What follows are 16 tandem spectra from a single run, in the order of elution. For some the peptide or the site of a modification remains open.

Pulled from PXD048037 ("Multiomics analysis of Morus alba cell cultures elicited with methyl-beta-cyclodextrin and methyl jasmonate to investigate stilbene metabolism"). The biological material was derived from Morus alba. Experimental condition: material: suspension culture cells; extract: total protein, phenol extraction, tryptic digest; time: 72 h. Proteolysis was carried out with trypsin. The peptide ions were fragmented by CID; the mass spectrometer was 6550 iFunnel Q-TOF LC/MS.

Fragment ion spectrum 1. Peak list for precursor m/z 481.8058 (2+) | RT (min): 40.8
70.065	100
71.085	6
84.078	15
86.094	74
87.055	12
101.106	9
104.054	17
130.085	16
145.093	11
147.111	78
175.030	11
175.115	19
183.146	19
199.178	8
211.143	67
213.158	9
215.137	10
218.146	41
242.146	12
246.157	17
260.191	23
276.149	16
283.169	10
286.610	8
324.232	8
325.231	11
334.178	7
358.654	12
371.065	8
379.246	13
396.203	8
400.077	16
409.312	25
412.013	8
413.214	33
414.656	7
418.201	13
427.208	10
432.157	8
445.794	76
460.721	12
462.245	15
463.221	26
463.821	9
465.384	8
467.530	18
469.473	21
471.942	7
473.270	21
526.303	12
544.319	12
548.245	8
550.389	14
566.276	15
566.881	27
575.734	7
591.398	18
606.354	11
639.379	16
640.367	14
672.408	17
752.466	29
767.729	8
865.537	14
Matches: {"PLILIHEK": "99%"}
Modifications: none; Theoretical neutral mass: 961.5961 Da; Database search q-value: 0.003
Peak labels: immonium P 70.065 | immonium L/I 86.094 | immonium K 101.106 | y1-17 130.085 | y1 147.111 | a2 183.146 | b2 211.143 | b3 324.232 | y3 413.214 | y4 526.303 | b5 550.389 | y5 639.379 | y6 752.466 | y7 865.537

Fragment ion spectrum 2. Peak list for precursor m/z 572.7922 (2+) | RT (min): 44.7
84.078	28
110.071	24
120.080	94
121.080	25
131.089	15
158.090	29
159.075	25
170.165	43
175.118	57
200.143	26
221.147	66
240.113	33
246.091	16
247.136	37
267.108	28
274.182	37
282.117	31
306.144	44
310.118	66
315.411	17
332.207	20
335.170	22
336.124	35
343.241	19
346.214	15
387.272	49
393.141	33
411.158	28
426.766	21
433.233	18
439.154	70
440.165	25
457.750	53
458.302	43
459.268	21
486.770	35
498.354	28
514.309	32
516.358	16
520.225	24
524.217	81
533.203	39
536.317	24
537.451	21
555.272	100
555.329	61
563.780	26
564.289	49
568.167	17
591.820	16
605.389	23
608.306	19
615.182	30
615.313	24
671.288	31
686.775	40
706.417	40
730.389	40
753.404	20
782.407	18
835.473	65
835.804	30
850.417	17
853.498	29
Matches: {"[Formyl]-SGHETFALVR": "80%", "S[Formyl]GHETFALVR": "5%"}
The doubt is over which residue is modified.
Peak labels, assuming the first: immonium H 110.071 | immonium F 120.080 | y1-17 158.090 | y1 175.118 | y2 274.182 | a3 282.117 | b3 310.118 | y3 387.272 | b4 439.154 | y4 458.302 | y8^2+ 486.770 | p-18^2+ 563.780 | y6 706.417 | y7 835.473

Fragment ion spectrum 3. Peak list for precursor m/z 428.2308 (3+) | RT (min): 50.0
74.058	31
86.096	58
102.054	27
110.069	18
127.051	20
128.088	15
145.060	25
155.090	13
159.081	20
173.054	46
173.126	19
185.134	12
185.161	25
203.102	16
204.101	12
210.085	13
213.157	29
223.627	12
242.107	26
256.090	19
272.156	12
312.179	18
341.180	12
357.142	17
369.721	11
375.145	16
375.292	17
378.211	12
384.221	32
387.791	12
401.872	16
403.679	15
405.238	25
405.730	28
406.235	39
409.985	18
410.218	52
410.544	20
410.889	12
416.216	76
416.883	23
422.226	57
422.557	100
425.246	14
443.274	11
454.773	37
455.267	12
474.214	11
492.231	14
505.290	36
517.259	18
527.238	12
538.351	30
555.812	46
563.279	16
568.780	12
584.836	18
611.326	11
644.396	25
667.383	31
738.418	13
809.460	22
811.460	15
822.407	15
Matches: {"N[Deamidated]GTTVAAELIHR": "98%"}
Modifications: deamidation on N1; Theoretical neutral mass: 1281.6677 Da; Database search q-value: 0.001
Peak labels: immonium L/I 86.096 | immonium E 102.054 | immonium H 110.069 | a2 145.060 | b2 173.054 | internal TT 203.102 | b3-18 256.090 | y2 312.179 | b4-18 357.142 | y6^2+ 369.721 | b4 375.145 | y7^2+ 405.238 | p-18^3+ 422.226 | p-17^3+ 422.557 | y8^2+ 454.773 | b5 474.214 | y9^2+ 505.290 | b6-18 527.238 | y4 538.351 | y10^2+ 555.812 | y5 667.383 | y6 738.418 | y7 809.460

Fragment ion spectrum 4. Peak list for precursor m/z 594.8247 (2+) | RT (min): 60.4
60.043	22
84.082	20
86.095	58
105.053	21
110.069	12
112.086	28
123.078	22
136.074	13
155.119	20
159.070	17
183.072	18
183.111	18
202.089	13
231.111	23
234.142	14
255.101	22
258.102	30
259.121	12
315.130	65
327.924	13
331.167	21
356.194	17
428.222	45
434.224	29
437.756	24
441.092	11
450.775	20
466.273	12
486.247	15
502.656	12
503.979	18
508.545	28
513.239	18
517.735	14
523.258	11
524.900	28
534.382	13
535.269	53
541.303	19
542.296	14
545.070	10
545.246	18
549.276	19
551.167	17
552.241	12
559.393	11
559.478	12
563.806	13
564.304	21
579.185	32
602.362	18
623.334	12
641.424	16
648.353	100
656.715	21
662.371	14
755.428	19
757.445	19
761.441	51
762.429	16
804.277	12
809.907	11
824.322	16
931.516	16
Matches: {"[Formyl]-TAGGLLLTEASK": "90%"}
Modifications: formylation on the N-terminus; Theoretical neutral mass: 1187.6398 Da; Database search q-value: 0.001
Peak labels: immonium S 60.043 | immonium K-17 84.082 | immonium L/I 86.095 | y2 234.142 | b4 315.130 | b5 428.222 | y4 434.224 | y9^2+ 466.273 | y5 535.269 | b6 541.303 | y6 648.353 | b8 755.428 | y7 761.441

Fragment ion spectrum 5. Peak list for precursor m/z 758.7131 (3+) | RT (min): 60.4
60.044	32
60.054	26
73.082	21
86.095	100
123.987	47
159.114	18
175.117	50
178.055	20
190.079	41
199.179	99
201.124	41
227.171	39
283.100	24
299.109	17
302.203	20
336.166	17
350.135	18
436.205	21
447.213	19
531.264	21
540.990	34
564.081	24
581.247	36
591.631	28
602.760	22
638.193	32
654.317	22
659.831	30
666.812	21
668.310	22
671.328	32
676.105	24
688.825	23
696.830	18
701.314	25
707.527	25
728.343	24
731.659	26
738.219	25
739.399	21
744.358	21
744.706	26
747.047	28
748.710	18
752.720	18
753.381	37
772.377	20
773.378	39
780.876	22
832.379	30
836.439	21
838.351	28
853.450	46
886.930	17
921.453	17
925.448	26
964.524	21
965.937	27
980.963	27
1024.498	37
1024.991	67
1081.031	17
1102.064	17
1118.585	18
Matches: unknown

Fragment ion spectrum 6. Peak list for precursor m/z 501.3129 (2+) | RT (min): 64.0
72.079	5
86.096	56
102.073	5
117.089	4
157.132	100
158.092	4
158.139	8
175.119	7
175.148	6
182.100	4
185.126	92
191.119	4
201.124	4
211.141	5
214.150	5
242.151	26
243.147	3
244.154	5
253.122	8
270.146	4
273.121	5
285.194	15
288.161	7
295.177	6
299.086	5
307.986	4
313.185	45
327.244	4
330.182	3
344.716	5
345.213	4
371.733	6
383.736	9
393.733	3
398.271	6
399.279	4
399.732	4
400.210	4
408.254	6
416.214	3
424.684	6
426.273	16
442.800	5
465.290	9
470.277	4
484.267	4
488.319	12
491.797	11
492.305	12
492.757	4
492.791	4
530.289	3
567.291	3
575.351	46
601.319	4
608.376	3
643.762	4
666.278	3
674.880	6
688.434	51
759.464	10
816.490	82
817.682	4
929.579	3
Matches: {"AAAVISTVLR selected as M+1": "85%", "AAVAISTVLR selected as M+1": "10%"}
The peaks leave doubt about the order of one residue pair.
Modifications: none; Theoretical neutral mass: 999.6077 Da; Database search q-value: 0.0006
Peak labels, assuming the first: immonium V 72.079 | immonium L/I 86.096 | y1-17 158.092 | y1 175.119 | internal AAV 242.151 | a4 285.194 | b4-18 295.177 | b4 313.185 | y6^2+ 344.716 | b5-18 408.254 | b5 426.273 | y9^2+ 465.290 | y4 488.319 | p-18^2+ 491.797 | p-17^2+ 492.305 | y5 575.351 | y6 688.434 | y9 929.579

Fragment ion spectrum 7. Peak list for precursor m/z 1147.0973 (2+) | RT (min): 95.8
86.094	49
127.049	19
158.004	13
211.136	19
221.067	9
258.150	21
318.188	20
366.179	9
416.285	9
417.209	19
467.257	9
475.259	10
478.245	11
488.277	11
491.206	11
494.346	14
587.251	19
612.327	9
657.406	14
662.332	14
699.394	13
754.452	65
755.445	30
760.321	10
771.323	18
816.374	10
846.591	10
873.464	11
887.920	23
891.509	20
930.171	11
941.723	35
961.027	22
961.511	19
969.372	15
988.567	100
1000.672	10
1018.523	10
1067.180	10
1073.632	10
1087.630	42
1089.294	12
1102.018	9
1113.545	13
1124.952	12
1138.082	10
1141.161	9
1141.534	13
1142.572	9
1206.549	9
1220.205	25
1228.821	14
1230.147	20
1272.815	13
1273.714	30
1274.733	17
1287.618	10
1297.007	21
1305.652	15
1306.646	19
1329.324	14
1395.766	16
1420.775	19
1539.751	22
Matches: {"GISDWNSLFWVPHPGGAAILR": "99%"}
Modifications: none; Theoretical neutral mass: 2292.1804 Da; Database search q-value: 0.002
Peak labels: immonium L/I 86.094 | internal PGGAAI 467.257 | y7 657.406 | y8 754.452 | b7 760.321 | y9 891.509 | y10 988.567 | y18^2+ 1018.523 | y11 1087.630 | p-18^2+ 1138.082 | b10 1206.549 | y12 1273.714 | b11-18 1287.618 | y13 1420.775

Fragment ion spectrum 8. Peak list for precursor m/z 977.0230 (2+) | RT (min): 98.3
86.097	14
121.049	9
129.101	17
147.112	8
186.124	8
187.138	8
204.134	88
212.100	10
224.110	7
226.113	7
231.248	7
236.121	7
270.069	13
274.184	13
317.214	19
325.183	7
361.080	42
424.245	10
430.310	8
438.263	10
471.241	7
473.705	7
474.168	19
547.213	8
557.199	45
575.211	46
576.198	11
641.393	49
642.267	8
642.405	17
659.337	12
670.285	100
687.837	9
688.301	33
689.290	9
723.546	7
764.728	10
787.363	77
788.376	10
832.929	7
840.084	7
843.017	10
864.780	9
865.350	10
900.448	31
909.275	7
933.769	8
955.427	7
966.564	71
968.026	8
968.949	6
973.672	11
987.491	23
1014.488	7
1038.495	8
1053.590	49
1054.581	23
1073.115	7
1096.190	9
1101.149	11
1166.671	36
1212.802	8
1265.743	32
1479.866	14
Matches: {"[Formyl]-DC[Carbamidomethyl]GLTIVLSPEVPNLIGK": "85%", "something else": "15%"}
Modifications: formylation on the N-terminus and carbamidomethylation on C2; Theoretical neutral mass: 1952.0289 Da; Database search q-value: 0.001
Peak labels: immonium L/I 86.097 | y1-18 129.101 | y1 147.112 | y2-18 186.124 | y2 204.134 | y3 317.214 | b3 361.080 | y4 430.310 | b4 474.168 | a5 547.213 | b5-18 557.199 | b5 575.211 | y6 641.393 | b6-18 670.285 | b6 688.301 | b7 787.363 | b8 900.448 | y9 966.564 | p-18^2+ 968.026 | b9 987.491 | y10 1053.590 | y11 1166.671 | y12 1265.743 | y14 1479.866

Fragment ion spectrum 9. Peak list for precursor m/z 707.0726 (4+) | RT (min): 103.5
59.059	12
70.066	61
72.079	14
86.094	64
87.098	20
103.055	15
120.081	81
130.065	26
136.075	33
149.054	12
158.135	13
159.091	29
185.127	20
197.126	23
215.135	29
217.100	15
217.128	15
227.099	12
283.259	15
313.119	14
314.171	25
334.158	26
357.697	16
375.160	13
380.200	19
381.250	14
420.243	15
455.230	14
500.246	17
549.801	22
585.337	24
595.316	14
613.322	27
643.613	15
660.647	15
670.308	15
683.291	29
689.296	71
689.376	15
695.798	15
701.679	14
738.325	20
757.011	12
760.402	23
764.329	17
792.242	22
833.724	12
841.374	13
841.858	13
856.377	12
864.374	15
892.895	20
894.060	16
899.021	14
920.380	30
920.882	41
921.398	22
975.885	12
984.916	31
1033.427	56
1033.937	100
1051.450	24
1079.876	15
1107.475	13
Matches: unassigned

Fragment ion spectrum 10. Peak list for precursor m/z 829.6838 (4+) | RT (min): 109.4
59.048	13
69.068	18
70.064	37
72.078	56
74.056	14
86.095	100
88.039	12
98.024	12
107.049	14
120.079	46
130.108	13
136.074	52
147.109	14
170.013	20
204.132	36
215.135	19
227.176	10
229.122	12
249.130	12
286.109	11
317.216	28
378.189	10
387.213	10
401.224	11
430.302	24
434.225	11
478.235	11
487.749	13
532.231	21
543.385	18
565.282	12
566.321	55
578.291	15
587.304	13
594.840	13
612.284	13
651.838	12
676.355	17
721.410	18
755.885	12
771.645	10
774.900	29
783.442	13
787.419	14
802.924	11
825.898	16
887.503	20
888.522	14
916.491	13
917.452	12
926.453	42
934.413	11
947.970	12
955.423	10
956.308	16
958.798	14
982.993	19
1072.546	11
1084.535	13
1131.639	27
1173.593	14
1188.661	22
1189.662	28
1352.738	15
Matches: none found

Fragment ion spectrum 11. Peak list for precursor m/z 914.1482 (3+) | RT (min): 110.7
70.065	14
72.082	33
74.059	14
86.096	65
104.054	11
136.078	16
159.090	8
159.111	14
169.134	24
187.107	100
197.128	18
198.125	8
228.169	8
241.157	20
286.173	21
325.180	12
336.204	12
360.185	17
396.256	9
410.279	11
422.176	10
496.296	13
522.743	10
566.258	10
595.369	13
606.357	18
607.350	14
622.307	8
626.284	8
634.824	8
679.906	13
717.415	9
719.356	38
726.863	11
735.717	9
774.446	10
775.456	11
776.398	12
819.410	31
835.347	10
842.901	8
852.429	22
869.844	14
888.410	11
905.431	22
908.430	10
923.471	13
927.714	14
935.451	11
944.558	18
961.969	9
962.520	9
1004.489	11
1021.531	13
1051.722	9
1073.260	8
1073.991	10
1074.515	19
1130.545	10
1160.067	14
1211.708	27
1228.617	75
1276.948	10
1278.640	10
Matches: {"SLVPVLYDWLANHNLVWPSLSC[Carbamidomethyl]R selected as M+1": "55%", "something else": "45%"}
Peak labels: immonium P 70.065 | immonium V 72.082 | immonium L/I 86.096 | immonium Y 136.078 | immonium W 159.090 | y6^2+ 360.185 | y3 422.176 | internal LVWP 496.296 | y5 622.307 | y6 719.356 | y7-17 888.410 | y7 905.431 | y8 1004.489

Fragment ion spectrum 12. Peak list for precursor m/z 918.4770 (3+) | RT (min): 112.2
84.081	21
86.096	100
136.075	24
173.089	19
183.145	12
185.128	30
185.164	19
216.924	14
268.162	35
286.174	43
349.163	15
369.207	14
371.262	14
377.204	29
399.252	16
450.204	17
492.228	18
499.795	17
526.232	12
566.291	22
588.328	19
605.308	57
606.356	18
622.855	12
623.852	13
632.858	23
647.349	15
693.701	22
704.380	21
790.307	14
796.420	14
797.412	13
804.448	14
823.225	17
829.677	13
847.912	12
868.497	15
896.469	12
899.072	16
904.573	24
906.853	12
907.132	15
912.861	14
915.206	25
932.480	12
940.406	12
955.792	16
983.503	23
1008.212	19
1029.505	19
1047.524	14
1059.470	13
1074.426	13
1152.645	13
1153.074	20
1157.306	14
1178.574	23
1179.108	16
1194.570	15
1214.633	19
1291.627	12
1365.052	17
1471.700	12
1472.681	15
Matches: {"IATVPSSVVE[Methyl]LTAYNFDEVVLDETK": "25%", "something else": "75%"}
Peak labels: immonium K-17 84.081 | immonium L/I 86.096 | immonium Y 136.075 | b2 185.128 | b3-18 268.162 | b3 286.174 | y3 377.204 | y4 492.228 | y5 605.308 | y6 704.380 | y8 932.480 | y9-18 1029.505 | y9 1047.524 | y10 1194.570 | y11-17 1291.627 | y12 1471.700

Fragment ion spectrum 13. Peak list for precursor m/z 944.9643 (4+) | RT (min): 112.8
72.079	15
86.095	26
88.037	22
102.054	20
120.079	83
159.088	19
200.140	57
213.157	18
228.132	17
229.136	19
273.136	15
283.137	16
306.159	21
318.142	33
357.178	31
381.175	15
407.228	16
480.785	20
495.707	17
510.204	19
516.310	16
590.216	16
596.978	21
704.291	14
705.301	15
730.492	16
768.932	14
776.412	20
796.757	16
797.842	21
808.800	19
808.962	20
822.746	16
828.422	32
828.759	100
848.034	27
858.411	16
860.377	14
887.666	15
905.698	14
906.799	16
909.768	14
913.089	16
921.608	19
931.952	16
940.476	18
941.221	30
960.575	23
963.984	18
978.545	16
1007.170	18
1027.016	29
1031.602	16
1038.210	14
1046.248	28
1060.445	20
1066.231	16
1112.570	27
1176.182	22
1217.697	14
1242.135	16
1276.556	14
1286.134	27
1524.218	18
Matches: {"NIQTC[Carbamidomethyl]LEEAFSPYGISDWNSVFWAPHPGGAAIIK selected as M+1": "35%", "NIQ[Deamidated]TC[Carbamidomethyl]LEEAFSPYGISDWNSVFWAPHPGGAAIIK": "15%", "N[Deamidated]IQTC[Carbamidomethyl]LEEAFSPYGISDWNSVFWAPHPGGAAIIK": "5%", "something else": "45%"}
Peak labels, assuming the first: immonium V 72.079 | immonium L/I 86.095 | immonium E 102.054 | immonium F 120.079 | a2 200.140 | b2 228.132 | internal APH 306.159 | y10^2+ 480.785 | y11^2+ 516.310 | y23^3+ 828.422 | y23^3+ 13C 828.759 | y10 960.575 | y19^2+ 1027.016 | y11 1031.602 | y12 1217.697 | y23^2+ 1242.135 | b11-17 1276.556

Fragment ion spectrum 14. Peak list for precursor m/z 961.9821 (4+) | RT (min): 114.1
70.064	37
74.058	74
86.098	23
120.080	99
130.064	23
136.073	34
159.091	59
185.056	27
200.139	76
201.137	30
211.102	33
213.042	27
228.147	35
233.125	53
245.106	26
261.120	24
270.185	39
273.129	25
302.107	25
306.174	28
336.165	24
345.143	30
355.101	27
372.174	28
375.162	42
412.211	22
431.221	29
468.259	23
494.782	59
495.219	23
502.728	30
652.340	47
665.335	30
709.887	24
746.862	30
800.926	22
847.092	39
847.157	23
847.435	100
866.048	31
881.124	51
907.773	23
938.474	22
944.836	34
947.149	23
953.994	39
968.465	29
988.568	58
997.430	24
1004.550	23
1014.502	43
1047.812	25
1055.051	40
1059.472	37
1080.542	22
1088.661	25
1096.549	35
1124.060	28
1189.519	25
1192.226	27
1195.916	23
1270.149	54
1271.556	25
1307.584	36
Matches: {"NIQTC[Carbamidomethyl]LEEAFTPFGISDWNSLFWVPHPGGAAILR selected as M+1": "40%", "something else": "60%"}
Peak labels: immonium P 70.064 | immonium L/I 86.098 | immonium F 120.080 | immonium W 159.091 | a2 200.139 | internal LEE 372.174 | y10^2+ 494.782 | y10 988.568 | b9 1059.472 | b10-17 1189.519 | b11 1307.584

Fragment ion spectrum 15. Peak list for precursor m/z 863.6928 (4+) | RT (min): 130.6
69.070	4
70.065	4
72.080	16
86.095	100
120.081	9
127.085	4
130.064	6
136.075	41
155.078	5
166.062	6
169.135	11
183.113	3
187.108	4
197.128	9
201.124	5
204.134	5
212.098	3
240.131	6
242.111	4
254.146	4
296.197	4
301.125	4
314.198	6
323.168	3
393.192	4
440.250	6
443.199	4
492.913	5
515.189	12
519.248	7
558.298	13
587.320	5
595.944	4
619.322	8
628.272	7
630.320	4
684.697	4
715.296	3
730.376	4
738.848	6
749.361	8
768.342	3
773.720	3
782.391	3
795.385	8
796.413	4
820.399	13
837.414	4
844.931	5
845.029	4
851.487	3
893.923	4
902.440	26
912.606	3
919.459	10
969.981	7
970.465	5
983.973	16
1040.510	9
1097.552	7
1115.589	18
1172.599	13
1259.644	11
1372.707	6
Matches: {"[Formyl]-HYADLSAKPFFNGLVDYIISGPVVAMVWEGK": "75%", "something else": "25%"}
Peak labels: immonium P 70.065 | immonium V 72.080 | immonium L/I 86.095 | immonium F 120.081 | immonium Y 136.075 | b1 166.062 | internal PV-28 169.135 | internal LS-18 183.113 | y2-17 187.108 | internal PV 197.128 | internal LS 201.124 | y2 204.134 | internal SGP 242.111 | internal PVV 296.197 | a2 301.125 | b4 515.189 | y4 519.248 | y10^2+ 558.298 | b5 628.272 | y12^2+ 630.320 | b6 715.296 | b13^2+ 738.848 | y6 749.361 | b7-18 768.342 | b14^2+ 795.385 | y7 820.399 | b15^2+ 844.931 | b16-17^2+ 893.923 | b16^2+ 902.440 | y8 919.459 | b17^2+ 983.973 | b18^2+ 1040.510 | y10 1115.589 | y11 1172.599 | y12 1259.644 | y13 1372.707

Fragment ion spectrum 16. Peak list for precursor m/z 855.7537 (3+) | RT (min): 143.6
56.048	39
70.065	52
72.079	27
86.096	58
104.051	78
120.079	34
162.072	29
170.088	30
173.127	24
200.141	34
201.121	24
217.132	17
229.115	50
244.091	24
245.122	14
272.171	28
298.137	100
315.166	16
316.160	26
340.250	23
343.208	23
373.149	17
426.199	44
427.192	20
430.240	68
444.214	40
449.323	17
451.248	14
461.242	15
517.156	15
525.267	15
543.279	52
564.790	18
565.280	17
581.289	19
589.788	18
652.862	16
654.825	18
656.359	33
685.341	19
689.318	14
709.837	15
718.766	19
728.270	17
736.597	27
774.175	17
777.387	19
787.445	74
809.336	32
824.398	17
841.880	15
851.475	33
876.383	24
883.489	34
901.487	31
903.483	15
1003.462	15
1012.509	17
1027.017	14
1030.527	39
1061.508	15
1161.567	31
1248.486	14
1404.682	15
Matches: {"[Formyl]-SLSQVLNLMDQFMENPFLSAPR": "65%", "S[Formyl]LSQVLNLMDQFMENPFLSAPR": "10%", "SLS[Formyl]QVLNLMDQFMENPFLSAPR": "10%"}
The doubt is over which residue is modified.
Peak labels, assuming the first: immonium P 70.065 | immonium V 72.079 | immonium L/I 86.096 | immonium M 104.051 | immonium F 120.079 | a2 201.121 | b2 229.115 | internal DQ 244.091 | y2 272.171 | b3-18 298.137 | internal SQV 315.166 | y3 343.208 | b4-18 426.199 | y4 430.240 | b4 444.214 | y8^2+ 451.248 | b5-18 525.267 | b5 543.279 | y10^2+ 581.289 | y11^2+ 654.825 | b6 656.359 | y12-18^2+ 709.837 | y7 787.445 | y14^2+ 841.880 | b8 883.489 | y8 901.487 | y9-18 1012.509 | y9 1030.527 | y10 1161.567 | b12 1404.682